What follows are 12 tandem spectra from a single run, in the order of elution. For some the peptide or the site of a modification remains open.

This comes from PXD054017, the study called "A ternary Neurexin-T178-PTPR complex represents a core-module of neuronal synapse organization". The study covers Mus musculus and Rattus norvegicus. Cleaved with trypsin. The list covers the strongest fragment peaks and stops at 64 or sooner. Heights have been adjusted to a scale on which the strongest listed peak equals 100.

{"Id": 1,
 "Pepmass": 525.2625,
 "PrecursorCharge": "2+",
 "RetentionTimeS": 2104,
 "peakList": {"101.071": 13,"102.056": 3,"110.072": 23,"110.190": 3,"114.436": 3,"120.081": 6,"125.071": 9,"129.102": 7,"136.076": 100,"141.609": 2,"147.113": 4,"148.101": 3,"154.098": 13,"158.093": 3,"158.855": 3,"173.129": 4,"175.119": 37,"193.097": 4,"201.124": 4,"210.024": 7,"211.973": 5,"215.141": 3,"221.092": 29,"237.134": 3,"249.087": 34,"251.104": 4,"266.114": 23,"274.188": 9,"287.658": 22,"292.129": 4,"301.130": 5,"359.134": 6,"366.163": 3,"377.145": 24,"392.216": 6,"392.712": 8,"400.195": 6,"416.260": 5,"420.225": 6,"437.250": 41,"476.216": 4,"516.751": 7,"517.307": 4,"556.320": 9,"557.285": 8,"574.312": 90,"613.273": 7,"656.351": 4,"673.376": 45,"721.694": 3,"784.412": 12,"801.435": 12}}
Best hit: (fo)-GYQVHYVR (confidence 90%)
Calculated mass: 1048.5090 Da; Precursor mass error: +1.4 ppm; Cleavages seen: 6 of 7
Peak identities:
101.071,imm. Q
110.072,imm. H
136.076,imm. Y
158.093,y1-NH3+
175.119,y1+
221.092,a2+
237.134,int VH
249.087,b2+
274.188,y2+
287.658,y4++
292.129,int YQ
301.130,int HY
359.134,b3-H2O+
377.145,b3+
392.712,y6-NH3++
400.195,int VHY
420.225,y3-NH3+
437.250,y3+
476.216,b4+
516.751,precursor-NH3++
557.285,y4-NH3+
574.312,y4+
613.273,b5+
656.351,y5-NH3+
673.376,y5+
784.412,y6-NH3+
801.435,y6+

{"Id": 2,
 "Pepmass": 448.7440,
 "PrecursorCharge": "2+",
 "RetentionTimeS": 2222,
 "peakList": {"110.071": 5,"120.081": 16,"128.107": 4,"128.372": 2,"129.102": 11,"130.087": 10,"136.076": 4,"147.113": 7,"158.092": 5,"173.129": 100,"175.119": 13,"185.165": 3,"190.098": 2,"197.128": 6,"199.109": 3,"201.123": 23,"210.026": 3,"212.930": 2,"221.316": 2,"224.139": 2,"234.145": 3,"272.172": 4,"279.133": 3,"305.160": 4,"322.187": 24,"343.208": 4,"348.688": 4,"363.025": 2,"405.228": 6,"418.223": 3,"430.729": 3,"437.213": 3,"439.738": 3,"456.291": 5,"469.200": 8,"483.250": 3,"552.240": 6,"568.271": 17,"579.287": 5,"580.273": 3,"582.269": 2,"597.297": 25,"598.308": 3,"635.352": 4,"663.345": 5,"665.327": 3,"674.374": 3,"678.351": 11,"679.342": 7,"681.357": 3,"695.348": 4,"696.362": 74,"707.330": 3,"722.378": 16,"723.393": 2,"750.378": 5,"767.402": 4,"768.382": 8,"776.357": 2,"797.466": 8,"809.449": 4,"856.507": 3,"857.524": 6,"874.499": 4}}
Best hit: SLLVVC(triox)SK (confidence 30%)
Peak identities:
129.102,y1-H2O+
130.087,y1-NH3+
147.113,y1+
173.129,a2+
201.123,b2+
234.145,y2+
348.688,y6++
405.228,y7++
439.738,precursor-H2O++
635.352,a6+
663.345,b6+
678.351,y6-H2O+
679.342,y6-NH3+
696.362,y6+
722.378,a7+
750.378,b7+
809.449,y7+

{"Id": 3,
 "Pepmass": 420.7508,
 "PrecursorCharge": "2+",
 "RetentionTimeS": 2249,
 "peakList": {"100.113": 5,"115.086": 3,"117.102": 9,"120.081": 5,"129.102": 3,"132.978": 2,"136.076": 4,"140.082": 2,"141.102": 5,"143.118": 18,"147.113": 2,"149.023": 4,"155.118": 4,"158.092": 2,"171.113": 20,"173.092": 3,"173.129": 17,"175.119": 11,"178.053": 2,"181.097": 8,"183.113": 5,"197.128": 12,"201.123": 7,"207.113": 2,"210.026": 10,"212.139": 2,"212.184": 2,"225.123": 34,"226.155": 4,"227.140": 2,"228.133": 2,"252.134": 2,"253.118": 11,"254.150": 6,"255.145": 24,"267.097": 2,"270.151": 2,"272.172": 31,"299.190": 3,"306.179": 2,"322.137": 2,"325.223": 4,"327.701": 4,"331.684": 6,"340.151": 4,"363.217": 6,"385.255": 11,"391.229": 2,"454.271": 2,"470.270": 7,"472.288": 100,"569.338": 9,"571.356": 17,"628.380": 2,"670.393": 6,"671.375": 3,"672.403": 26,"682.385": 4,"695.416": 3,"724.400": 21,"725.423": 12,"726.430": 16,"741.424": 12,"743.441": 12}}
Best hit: VS(-h2o)TVSLPR (confidence 85%)
Calculated mass: 839.4865 Da; Precursor mass error: +0.6 ppm; Cleavages seen: 7 of 7
Peak identities:
141.102,a2+
158.092,y1-NH3+
173.129,int TV-CO
175.119,y1+
183.113,int TV-H2O
201.123,int TV
228.133,y4-NH3++
252.134,b3-H2O+
255.145,y2-NH3+
272.172,y2+
327.701,y6-H2O++
385.255,y3+
472.288,y4+
571.356,y5+
672.403,y6+
724.400,y7-NH3+
741.424,y7+

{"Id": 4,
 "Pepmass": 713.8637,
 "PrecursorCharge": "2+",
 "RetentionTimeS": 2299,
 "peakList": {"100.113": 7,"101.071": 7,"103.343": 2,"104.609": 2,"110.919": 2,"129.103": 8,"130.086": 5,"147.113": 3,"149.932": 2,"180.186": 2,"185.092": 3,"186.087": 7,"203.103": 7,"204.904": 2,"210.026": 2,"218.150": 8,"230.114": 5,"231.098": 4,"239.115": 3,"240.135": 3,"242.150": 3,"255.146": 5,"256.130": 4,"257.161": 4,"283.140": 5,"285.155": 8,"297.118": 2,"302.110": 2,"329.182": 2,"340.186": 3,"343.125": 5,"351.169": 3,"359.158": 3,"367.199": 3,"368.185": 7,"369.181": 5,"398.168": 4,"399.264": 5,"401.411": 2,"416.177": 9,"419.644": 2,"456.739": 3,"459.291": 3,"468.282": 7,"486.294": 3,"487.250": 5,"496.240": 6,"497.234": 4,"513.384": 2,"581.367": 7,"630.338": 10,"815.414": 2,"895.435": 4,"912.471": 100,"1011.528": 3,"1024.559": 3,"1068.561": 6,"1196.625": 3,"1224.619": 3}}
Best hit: TQ(deam)QGVPGQPMNLR (confidence 85%)
Calculated mass: 1425.7034 Da; Precursor mass error: +6.6 ppm; Cleavages seen: 6 of 12
Peak identities:
101.071,imm. Q
186.087,int QG
203.103,a2+
231.098,b2+
283.140,int PGQ
285.155,int QGV
359.158,b3+
398.168,b4-H2O+
416.177,b4+
456.739,y8++
497.234,b5-H2O+
630.338,y5+
815.414,y7+
912.471,y8+
1068.561,y10+
1196.625,y11+

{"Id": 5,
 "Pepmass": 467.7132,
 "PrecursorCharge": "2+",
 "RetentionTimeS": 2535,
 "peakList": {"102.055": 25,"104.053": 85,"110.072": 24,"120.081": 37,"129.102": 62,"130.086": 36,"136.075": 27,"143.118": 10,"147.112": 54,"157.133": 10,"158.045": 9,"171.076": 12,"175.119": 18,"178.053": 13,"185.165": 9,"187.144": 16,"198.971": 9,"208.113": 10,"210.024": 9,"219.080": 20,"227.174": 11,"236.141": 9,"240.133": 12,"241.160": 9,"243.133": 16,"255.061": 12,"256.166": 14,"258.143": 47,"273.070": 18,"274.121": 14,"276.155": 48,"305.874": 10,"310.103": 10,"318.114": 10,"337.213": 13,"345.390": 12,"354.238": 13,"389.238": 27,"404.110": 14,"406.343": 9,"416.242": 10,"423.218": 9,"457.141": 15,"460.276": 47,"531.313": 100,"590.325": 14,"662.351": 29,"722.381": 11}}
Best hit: (fo)-EDMAALEK (confidence 90%)
Calculated mass: 933.4113 Da; Precursor mass error: +0.5 ppm; Cleavages seen: 7 of 7
Peak identities:
102.055,imm. E
104.053,imm. M
129.102,y1-H2O+
130.086,y1-NH3+
147.112,y1+
158.045,b1+
243.133,int LE
255.061,b2-H2O+
256.166,int AAL
258.143,y2-H2O+
273.070,b2+
274.121,int MAA
276.155,y2+
318.114,int DMA
389.238,y3+
404.110,b3+
457.141,b4-H2O+
460.276,y4+
531.313,y5+
662.351,y6+

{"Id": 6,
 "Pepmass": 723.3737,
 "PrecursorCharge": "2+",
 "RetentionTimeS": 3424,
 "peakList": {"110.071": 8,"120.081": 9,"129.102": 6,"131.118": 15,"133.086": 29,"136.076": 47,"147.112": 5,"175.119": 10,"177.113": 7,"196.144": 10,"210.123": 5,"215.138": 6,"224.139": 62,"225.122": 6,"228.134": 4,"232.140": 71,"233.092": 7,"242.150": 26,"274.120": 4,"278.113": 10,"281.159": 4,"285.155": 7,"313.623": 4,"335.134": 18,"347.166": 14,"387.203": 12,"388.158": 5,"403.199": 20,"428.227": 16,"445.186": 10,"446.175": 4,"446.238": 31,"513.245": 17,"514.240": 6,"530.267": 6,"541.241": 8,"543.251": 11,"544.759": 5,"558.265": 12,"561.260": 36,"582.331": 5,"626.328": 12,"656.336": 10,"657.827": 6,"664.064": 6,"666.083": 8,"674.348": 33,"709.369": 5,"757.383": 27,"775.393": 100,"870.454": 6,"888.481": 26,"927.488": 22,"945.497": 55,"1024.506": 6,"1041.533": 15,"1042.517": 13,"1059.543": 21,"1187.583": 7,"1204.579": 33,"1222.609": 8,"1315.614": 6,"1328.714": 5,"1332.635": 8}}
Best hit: unassigned

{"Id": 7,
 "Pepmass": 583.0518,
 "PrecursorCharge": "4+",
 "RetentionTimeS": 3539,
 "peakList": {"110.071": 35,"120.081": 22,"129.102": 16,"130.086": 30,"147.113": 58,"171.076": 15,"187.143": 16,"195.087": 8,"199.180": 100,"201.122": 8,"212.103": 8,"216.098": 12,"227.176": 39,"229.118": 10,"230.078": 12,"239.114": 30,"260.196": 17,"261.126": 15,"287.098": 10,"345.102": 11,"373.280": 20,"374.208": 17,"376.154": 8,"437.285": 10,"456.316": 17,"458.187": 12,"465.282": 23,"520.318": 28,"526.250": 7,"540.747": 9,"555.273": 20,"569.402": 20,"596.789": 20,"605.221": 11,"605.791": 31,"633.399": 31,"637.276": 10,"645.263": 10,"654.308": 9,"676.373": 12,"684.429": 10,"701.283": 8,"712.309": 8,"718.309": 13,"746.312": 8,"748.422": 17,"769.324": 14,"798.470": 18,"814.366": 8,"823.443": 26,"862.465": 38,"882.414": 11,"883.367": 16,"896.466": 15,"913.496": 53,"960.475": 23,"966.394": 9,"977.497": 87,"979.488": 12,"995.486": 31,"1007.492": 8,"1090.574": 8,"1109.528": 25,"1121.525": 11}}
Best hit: unknown

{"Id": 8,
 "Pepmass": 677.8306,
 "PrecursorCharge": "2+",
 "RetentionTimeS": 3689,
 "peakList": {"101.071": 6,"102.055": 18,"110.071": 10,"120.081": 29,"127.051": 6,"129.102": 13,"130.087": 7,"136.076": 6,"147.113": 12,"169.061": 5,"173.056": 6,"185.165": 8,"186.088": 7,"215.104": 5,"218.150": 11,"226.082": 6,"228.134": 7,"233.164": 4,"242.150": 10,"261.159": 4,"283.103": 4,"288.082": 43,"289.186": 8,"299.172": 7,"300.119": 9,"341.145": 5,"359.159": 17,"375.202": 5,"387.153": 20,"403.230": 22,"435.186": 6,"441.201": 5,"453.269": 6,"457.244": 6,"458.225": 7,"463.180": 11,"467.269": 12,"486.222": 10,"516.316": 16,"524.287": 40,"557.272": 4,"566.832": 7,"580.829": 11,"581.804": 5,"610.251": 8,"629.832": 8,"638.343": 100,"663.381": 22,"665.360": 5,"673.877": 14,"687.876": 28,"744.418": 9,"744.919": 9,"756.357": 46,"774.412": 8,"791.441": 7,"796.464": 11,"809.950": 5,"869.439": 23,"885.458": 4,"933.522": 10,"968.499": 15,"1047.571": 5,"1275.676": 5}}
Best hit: N(deam)GDVVIPSDYFK (confidence 98%)
Calculated mass: 1353.6452 Da; Precursor mass error: +1.0 ppm; Cleavages seen: 7 of 11
Peak identities:
120.081,imm. F
129.102,y1-H2O+
130.087,y1-NH3+
136.076,imm. Y
147.113,y1+
173.056,b2+
288.082,b3+
300.119,int PSD
359.159,a4+
387.153,b4+
457.244,y3+
458.225,a5+
463.180,int PSDY
486.222,b5+
610.251,int PSDYF
756.357,y6+
869.439,y7+

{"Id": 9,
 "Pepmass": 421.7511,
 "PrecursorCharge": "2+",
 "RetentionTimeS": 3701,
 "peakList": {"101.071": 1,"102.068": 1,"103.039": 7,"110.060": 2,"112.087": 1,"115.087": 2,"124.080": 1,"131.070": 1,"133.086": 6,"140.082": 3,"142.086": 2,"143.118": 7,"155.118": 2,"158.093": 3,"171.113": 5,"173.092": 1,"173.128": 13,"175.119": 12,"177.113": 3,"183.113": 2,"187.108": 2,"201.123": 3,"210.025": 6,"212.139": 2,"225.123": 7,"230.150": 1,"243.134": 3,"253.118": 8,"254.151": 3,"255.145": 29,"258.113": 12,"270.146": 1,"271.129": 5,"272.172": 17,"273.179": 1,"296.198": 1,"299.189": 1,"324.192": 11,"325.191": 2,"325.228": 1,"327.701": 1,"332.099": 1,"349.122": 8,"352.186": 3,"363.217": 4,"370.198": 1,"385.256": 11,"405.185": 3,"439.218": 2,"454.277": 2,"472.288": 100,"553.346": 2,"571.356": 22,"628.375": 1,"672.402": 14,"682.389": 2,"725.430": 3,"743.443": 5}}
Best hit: RNVSLPR as its M+1 isotope (confidence 55%); else RN(deam)VSLPR (confidence 30%)
Peak identities, taking the likeliest candidate:
112.087,imm. R-NH3
158.093,y1-NH3+
173.128,int SL-CO
175.119,y1+
183.113,int SL-H2O
187.108,int VS
201.123,int SL
255.145,y2-NH3+
272.172,y2+
325.191,b6-H2O++
385.256,y3+
454.277,y4-H2O+
472.288,y4+
553.346,y5-H2O+
571.356,y5+

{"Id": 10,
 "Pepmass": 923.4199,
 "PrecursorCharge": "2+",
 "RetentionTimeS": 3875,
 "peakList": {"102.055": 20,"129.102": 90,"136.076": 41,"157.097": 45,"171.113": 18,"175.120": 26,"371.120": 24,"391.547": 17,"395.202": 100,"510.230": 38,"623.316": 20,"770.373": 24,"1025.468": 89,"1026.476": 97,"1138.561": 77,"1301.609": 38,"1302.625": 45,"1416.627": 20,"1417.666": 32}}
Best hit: GVEGSDYIN(-nh3)ASFIDGYR (confidence 35%); else GVEGSDYIN(-nh3)ASFLDGYR (confidence 35%)
Peak identities, taking the likeliest candidate:
102.055,imm. E
129.102,a2+
136.076,imm. Y
157.097,b2+
175.120,y1+
395.202,y3+
510.230,y4+
623.316,y5+
770.373,y6+
1025.468,y9+
1026.476,y9+ 13C
1138.561,y10+
1301.609,y11+
1416.627,y12+

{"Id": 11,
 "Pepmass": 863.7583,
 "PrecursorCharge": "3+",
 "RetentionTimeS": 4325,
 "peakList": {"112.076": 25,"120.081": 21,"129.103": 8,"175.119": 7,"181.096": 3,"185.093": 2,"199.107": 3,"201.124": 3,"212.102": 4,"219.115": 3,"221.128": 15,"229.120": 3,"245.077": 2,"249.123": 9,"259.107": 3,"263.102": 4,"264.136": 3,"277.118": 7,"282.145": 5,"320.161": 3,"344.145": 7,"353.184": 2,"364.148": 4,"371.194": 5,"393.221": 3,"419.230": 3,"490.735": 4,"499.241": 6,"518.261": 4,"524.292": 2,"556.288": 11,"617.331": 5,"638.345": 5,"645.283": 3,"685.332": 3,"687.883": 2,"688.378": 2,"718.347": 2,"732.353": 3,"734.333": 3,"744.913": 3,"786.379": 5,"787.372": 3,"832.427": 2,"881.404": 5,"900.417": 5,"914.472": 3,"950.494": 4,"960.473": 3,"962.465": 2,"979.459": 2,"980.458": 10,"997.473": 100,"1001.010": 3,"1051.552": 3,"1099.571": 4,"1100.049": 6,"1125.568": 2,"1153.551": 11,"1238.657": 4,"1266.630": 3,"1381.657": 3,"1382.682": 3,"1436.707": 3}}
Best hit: TFDPTTAFVVEDLK(fo)PNTEYAFR (confidence 90%)
Calculated mass: 2588.2435 Da; Precursor mass error: +3.7 ppm; Cleavages seen: 15 of 21
Peak identities:
120.081,imm. F
175.119,y1+
181.096,int PT-H2O
199.107,int PT
201.124,int VE-CO
212.102,int PN
219.115,int AF
221.128,a2+
229.120,int VE
245.077,int ED
249.123,b2+
263.102,int FD
320.161,int TAF
344.145,int VED
364.148,b3+
371.194,int PTTA
393.221,y3+
419.230,int TAFV
490.735,y8-NH3++
499.241,y8++
518.261,int PTTAF
556.288,y4+
617.331,int PTTAFV
645.283,b6-H2O+
685.332,y5+
734.333,b7+
786.379,y6+
881.404,b8+
900.417,y7+
962.465,b9-H2O+
979.459,y8-H2O+
980.458,b9+
997.473,y8+
1153.551,y9+
1266.630,y10+
1381.657,y11+
1436.707,b13+

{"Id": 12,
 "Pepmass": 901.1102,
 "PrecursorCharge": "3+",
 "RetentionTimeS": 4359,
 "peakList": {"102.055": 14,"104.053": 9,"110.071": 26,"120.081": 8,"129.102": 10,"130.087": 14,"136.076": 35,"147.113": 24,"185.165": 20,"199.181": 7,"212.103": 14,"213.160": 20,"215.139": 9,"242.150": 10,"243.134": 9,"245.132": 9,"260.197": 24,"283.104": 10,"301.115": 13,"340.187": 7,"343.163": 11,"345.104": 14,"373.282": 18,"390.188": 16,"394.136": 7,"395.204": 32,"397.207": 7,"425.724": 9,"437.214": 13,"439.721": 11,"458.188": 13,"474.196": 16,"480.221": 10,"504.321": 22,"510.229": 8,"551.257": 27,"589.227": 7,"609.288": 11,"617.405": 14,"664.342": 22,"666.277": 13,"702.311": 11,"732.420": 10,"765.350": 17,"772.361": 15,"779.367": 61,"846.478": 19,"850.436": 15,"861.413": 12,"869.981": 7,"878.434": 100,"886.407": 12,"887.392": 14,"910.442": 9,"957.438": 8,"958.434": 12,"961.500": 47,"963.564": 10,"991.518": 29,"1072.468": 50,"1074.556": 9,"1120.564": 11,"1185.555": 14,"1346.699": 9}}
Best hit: VILQPLEGIMGSDYINAN(deam)YVDGYR (confidence 55%); else VILQPLEGIMGSDYIN(deam)ANYVDGYR (confidence 35%)
Peak identities, taking the likeliest candidate:
102.055,imm. E
104.053,imm. M
136.076,imm. Y
185.165,a2+
213.160,b2+
301.115,int NAN(deam)
340.187,int PLE
395.204,y3+
397.207,int PLEG
510.229,y4+
772.361,y6+
887.392,y7+
958.434,y8+
1072.468,y9+
1185.555,y10+